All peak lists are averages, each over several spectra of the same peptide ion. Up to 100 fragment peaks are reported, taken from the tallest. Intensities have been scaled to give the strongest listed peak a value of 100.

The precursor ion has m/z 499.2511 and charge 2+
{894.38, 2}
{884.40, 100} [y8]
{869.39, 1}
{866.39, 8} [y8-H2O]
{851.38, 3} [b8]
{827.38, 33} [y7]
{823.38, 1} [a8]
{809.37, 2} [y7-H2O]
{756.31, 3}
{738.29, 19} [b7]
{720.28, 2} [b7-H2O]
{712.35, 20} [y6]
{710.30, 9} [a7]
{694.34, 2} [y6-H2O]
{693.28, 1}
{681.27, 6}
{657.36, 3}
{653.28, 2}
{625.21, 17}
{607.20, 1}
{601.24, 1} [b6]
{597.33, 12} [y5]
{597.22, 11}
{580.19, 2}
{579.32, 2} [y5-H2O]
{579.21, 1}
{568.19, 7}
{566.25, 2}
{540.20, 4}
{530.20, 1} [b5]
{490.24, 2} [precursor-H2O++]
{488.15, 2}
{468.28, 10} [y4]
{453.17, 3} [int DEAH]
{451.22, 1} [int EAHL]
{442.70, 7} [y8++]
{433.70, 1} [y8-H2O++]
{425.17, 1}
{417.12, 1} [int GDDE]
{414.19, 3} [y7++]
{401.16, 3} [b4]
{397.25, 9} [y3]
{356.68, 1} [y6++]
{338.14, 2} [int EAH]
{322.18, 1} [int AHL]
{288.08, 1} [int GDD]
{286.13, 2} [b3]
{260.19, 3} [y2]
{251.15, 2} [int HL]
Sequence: LGDDEAHLK, probability 99%
Molecular formula: C42H68N12O16 | Theoretical neutral mass: 996.4876 Da | Bond coverage: 8 of 8

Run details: Derived from Zea mays. Fragment ions were generated by CID.